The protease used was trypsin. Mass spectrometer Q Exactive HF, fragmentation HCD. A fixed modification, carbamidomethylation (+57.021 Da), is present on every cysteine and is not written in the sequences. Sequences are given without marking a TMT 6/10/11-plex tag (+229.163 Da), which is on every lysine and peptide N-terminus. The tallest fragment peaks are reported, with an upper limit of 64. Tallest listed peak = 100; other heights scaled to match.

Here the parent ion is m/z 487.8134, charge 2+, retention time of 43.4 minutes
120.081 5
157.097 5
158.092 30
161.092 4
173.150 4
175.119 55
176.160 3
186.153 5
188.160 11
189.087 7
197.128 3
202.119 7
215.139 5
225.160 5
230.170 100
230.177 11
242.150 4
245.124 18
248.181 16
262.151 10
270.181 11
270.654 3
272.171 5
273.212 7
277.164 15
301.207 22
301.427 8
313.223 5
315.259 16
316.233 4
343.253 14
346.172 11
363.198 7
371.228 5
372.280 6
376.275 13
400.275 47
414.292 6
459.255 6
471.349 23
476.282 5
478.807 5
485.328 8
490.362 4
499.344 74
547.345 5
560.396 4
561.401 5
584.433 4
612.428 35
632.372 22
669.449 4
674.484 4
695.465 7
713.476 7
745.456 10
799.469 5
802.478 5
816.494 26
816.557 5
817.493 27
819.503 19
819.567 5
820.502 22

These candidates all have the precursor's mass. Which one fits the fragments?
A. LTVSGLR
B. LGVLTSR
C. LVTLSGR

LGVLTSR, listed as B.

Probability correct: 0.85
Lower-ranked matches: LGVITSR: 0.15
Explained peaks under the best match: 175.12 y1, 262.15 y2, 363.20 y3, 476.28 y4, 632.37 y6, 343.25 b1, 400.28 b2, 499.34 b3, 612.43 b4, 713.48 b5, 158.09 y1-NH3, 245.12 y2-NH3, 346.17 y3-NH3, 459.26 y4-NH3, 695.47 b5-H2O, 315.26 a1, 372.28 a2, 471.35 a3, 584.43 a4, 478.81 p-H2O²⁺, 157.10 int. GV, 161.09 int. TS-CO, 189.09 int. TS, 197.13 int. LT-H2O, 215.14 int. LT, 270.18 int. GVL, 371.23 int. GVLT, 230.17 cleaved tag